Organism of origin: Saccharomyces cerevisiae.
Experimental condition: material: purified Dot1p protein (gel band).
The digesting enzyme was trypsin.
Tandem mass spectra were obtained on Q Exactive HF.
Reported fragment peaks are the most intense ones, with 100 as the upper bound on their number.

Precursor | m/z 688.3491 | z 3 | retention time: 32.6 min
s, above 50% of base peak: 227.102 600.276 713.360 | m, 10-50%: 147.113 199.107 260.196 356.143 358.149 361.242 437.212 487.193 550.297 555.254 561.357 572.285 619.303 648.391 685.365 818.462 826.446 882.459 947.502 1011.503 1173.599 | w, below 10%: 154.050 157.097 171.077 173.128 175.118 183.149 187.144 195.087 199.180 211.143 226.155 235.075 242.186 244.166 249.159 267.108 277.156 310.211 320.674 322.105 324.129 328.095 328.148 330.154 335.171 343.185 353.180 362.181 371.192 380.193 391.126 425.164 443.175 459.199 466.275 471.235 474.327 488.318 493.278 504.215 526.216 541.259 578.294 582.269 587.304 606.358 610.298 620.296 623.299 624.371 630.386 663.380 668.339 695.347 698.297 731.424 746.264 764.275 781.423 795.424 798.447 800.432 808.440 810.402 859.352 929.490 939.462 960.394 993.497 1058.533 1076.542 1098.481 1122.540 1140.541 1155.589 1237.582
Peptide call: YGHELIIPEESM[Oxidation]SSITLK (0.99)
Modified residues: oxidation on M12
Formula: C91H147N21O31S
Theoretical neutral mass: 2062.0293 Da
Intensity explained: 81%
Bond coverage: 15 of 17
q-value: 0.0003
Source protein: Ubiquitin carboxyl-terminal hydrolase 3 (UBP3, Q01477)
Position in protein: 816-833
Protein's organism: Saccharomyces cerevisiae
Measured neutral mass: 2062.025 Da
Peak identities: b6+ (713.360) | b5+ (600.276) | int(PE) (227.102) | b7+ (826.446) | b4+ (487.193) | int(PE-CO) (199.107) | y6+ (648.391) | int(PEE) (356.143) | y1+ (147.113) | y11++ (619.303) | y3+ (361.242) | y8-CH4SO+ (818.462) | y9+ (1011.503) | a6+ (685.365) | y8+ (882.459) | b3+ (358.149) | y9-CH4SO+ (947.502) | a5+ (572.285) | y2+ (260.196) | y11-CH4SO+ (1173.599) | int(GHEL) (437.212) | y5+ (561.357) | b6-H2O+ (695.347) | y11+ (1237.582) | int(HE) (267.108) | y10-CH4SO+ (1076.542) | y4+ (474.327) | y7+ (795.424) | a7+ (798.447) | int(HEL) (380.193) | int(GHE) (324.129) | int(PEES) (443.175) | y10+ (1140.541) | int(HEL-H2O) (362.181) | y11-CH4SO++ (587.304) | y7-CH4SO+ (731.424) | a4+ (459.199) | y11-H2O++ (610.298) | b5-H2O+ (582.269) | int(SM[Oxidation]) (235.075) | int(GH) (195.087) | int(IP) (211.143) | y2-H2O+ (242.186) | int(SM[Oxidation]S) (322.105) | b7-H2O+ (808.440) | int(IP-CO) (183.149) | int(HELI) (493.278) | y10-H2O+ (1122.540) | y9-H2O+ (993.497) | y6-H2O+ (630.386) | a3+ (330.154)